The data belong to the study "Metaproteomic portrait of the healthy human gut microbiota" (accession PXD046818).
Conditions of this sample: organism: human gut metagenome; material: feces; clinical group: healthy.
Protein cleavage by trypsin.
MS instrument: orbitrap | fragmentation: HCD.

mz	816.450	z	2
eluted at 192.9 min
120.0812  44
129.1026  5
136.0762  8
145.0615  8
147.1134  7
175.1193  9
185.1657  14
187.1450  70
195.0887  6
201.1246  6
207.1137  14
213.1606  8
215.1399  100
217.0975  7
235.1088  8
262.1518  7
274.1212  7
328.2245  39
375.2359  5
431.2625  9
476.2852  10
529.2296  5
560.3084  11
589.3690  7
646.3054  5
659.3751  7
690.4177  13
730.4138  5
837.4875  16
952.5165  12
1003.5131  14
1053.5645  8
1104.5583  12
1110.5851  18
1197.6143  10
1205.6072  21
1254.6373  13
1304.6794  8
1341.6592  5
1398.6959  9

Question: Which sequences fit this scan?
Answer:
#1 TLLVTTGSEAVENAVK	0.99

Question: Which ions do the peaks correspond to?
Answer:
- 215.1399: b2
- 187.1450: a2
- 328.2245: b3
- 1205.6072: y12
- 1003.5131: y10
- 185.1657: int(LV-CO)
- 1104.5583: y11
- 560.3084: y5
- 431.2625: y4
- 213.1606: int(LV)
- 1304.6794: y13
- 145.0615: int(GS)
- 147.1134: y1
- 659.3751: y6
- 201.1246: int(VT)
- 129.1026: y1-H2O
- 730.4138: y7

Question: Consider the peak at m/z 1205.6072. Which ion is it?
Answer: At m/z 1205.6072: y12, corresponding to the last 12 residues (TTGSEAVENAVK), charge 1+.